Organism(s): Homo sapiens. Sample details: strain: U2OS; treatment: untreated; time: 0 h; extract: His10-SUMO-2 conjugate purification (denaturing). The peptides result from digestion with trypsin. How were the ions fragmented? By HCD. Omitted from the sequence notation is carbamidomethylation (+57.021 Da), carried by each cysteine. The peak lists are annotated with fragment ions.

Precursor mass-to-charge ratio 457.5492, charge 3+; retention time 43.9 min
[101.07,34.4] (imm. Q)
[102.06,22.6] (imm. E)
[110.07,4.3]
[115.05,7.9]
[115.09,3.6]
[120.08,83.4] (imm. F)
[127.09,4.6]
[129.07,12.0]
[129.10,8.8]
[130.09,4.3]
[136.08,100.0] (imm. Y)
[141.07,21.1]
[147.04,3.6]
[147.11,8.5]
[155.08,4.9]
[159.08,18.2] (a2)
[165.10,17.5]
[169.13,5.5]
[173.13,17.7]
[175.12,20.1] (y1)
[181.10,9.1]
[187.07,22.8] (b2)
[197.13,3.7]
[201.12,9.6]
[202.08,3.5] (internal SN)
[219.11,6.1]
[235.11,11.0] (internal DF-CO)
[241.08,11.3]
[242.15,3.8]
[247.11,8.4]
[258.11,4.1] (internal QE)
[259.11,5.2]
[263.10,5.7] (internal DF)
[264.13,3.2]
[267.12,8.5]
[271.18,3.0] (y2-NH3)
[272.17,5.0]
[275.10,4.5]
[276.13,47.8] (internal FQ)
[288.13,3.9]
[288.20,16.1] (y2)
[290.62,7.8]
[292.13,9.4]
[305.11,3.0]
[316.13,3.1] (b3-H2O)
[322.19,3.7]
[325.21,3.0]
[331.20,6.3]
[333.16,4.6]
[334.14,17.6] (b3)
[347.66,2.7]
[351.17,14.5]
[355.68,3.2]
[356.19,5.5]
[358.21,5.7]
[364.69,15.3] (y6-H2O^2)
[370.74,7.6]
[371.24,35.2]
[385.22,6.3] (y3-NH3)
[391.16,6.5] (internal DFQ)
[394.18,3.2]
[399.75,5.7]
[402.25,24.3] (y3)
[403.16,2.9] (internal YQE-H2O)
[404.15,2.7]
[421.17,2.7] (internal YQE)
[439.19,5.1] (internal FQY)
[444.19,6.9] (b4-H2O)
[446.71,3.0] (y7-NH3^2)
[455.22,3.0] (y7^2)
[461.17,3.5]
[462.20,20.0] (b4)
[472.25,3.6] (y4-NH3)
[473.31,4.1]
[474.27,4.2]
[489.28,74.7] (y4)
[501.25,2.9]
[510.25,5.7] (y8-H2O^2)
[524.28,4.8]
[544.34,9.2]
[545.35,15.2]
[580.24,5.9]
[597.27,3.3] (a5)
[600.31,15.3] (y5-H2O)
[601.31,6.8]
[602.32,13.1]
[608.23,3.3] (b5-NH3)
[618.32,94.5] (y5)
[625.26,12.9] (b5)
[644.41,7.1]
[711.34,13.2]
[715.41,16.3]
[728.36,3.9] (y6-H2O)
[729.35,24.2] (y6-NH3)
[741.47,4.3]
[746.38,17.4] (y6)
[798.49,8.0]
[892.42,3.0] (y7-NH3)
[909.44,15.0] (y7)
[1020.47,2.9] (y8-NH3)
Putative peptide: ADFQYQESNLR
Estimated probability: 0.99
Elemental formula: C59H87N17O21; Share of listed intensity explained: 64%; From protein: Protein FAM76B (FAM76B, Q5HYJ3); Residues: 282-292; Order taken from the database: A1-D2